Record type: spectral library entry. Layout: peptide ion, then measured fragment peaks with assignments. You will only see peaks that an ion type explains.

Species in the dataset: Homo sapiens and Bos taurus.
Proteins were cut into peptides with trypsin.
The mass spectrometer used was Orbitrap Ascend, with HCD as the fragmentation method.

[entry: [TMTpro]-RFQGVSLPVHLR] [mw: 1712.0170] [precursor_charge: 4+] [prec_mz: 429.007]
moz:158.092, int:40, id:y1-NH3
moz:175.117, int:299, id:y1
moz:213.133, int:265, id:y3^2+
moz:223.155, int:46, id:internal HL-CO
moz:231.158, int:39, id:b1^2+
moz:251.149, int:70, id:internal HL
moz:271.173, int:28, id:y2-NH3
moz:288.199, int:207, id:y2
moz:311.192, int:235, id:y5^2+
moz:397.229, int:94, id:b4^2+
moz:408.232, int:58, id:y3-NH3
moz:425.257, int:743, id:y3
moz:446.765, int:152, id:b5^2+
moz:481.279, int:240, id:b6-H2O^2+
moz:490.280, int:999, id:b6^2+
moz:524.327, int:369, id:y4
moz:537.821, int:61, id:b7-H2O^2+
moz:546.822, int:975, id:b7^2+
moz:595.348, int:69, id:b8^2+
moz:621.376, int:493, id:y5
moz:979.561, int:100, id:b6
Confidence: very strong

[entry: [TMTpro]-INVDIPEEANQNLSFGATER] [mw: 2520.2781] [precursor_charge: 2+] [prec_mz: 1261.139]
moz:175.118, int:119, id:y1
moz:304.154, int:19, id:y2
moz:305.211, int:112, id:intact tag
moz:390.301, int:105, id:a1
moz:405.205, int:31, id:y3
moz:418.294, int:312, id:b1
moz:476.242, int:19, id:y4
moz:532.334, int:158, id:b2
moz:533.270, int:59, id:y5
moz:603.402, int:55, id:a3
moz:631.402, int:185, id:b3
moz:680.330, int:61, id:y6
moz:746.429, int:918, id:b4
moz:767.363, int:96, id:y7
moz:859.513, int:695, id:b5
moz:880.454, int:47, id:y8
moz:977.474, int:27, id:y9-NH3
moz:994.492, int:42, id:y9
moz:1085.607, int:66, id:b7
moz:1122.547, int:29, id:y10
moz:1214.659, int:69, id:b8
moz:1236.593, int:57, id:y11
moz:1252.608, int:348, id:p-NH3^2+
moz:1285.678, int:31, id:b9
moz:1307.622, int:141, id:y12
moz:1436.668, int:101, id:y13
moz:1527.761, int:26, id:b11
moz:1565.683, int:32, id:y14
moz:1641.845, int:30, id:b12
moz:1644.761, int:26, id:y15-H2O
moz:1645.758, int:42, id:y15-NH3
moz:1662.753, int:999, id:y15
moz:1754.918, int:46, id:b13
moz:1757.798, int:23, id:y16-H2O
moz:1775.827, int:514, id:y16
moz:1841.904, int:25, id:b14
Confidence: very strong

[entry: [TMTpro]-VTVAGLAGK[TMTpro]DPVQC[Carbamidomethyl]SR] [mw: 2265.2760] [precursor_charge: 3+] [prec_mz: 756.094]
moz:175.117, int:59, id:y1
moz:262.150, int:24, id:y2
moz:305.211, int:75, id:intact tag
moz:376.282, int:62, id:a1
moz:404.280, int:162, id:b1
moz:422.179, int:26, id:y3
moz:505.326, int:65, id:b2
moz:550.231, int:23, id:y4
moz:604.390, int:70, id:b3
moz:675.421, int:63, id:b4
moz:676.389, int:41, id:internal AGK[TMTpro]D
moz:703.443, int:66, id:b9^2+
moz:711.369, int:38, id:y10^2+
moz:729.332, int:32, id:y6-NH3
moz:732.446, int:95, id:b5
moz:746.354, int:999, id:y6
moz:750.079, int:29, id:p-H2O^3+
moz:750.409, int:80, id:p-NH3^3+
moz:760.960, int:602, id:b10^2+
moz:845.521, int:72, id:b6
moz:861.379, int:46, id:y7
moz:916.561, int:34, id:b7
moz:923.506, int:34, id:y15-NH3^2+
moz:932.003, int:104, id:y15^2+
moz:1591.834, int:26, id:y12
Confidence: very strong